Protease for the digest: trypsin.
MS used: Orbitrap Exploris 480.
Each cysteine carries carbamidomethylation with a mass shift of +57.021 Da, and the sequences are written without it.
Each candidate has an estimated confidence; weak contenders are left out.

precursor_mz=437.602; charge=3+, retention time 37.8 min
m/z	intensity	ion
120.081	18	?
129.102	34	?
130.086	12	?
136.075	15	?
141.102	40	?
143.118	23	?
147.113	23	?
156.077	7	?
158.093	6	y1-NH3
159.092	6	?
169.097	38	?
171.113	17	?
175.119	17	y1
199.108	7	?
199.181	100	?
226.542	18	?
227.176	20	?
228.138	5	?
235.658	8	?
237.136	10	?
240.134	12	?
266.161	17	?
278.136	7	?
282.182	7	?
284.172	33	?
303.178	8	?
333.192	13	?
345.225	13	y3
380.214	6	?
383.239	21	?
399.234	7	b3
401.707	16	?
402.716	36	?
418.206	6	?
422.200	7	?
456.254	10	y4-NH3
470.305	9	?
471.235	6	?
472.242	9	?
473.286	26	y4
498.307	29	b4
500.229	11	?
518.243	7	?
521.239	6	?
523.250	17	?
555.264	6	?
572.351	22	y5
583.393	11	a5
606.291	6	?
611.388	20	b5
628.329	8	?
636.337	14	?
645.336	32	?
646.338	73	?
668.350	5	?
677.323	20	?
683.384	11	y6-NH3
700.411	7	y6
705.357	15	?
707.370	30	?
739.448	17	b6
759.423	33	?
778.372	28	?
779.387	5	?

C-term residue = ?
It is arginine (R).

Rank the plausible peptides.
IREVIQVQGIR
Confidence: 99%
Likely also present: GIVKEIIHDAGR [z=3] - b2 171.11, y3 303.18, y4 418.21, y5 555.26, y6 668.35